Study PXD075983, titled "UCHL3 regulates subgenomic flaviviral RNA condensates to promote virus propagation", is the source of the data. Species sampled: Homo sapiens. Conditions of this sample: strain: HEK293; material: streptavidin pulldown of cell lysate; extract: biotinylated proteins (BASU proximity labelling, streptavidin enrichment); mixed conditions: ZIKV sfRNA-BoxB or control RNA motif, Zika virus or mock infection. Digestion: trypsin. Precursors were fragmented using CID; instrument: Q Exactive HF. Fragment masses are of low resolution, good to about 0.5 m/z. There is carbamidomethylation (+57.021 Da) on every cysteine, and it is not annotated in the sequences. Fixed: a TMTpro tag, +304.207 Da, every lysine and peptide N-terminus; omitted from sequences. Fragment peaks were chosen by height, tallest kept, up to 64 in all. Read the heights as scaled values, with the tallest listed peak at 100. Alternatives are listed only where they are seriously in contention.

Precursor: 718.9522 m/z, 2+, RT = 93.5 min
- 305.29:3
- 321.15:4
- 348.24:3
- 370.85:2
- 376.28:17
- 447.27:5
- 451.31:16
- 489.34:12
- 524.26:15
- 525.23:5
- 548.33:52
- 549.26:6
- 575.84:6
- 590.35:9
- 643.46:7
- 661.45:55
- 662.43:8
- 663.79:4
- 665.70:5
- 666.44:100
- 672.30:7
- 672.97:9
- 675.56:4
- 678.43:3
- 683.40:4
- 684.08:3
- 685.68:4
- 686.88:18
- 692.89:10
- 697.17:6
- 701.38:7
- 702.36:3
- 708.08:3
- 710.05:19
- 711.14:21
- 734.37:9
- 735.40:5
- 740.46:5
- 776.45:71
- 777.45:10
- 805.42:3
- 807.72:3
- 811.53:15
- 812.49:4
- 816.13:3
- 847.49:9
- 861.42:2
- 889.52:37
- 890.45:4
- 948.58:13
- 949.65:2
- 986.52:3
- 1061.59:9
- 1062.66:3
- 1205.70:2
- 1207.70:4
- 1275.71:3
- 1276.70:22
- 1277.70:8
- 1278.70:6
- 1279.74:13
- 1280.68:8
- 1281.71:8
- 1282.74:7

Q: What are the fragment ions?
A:
| m/z | ion |
|---|---|
| 451.31 | y1 +K |
| 548.33 | y2 +P |
| 776.45 | y4 +DL |
| 847.49 | y5 +A |
| 948.58 | y6 +T |
| 1061.59 | y7 +L |
| 376.28 | b1 +A |
| 489.34 | b2 +L |
| 590.35 | b3 +T |
| 889.52 | b6 +ADL |
| 986.52 | b7 +P |
| 348.24 | a1 |
| 661.45 | y3 or b4 |
| 710.05 | precursor-H2O++ |
| 549.26 | y2 isotope |
| 777.45 | y4 isotope |
| 890.45 | b6 isotope |
| 949.65 | y6 isotope |
| 1062.66 | y7 isotope |

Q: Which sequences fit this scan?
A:
* ALTADLPK | 0.99

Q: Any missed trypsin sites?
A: Zero.

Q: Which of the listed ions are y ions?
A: y1, y2, y4, y5, y6 and y7.

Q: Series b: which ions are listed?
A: b1, b2, b3, b6 and b7.

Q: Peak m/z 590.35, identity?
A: Ion b3 is the peak at m/z 590.35: the first 3 residues (ALT), charge 1+.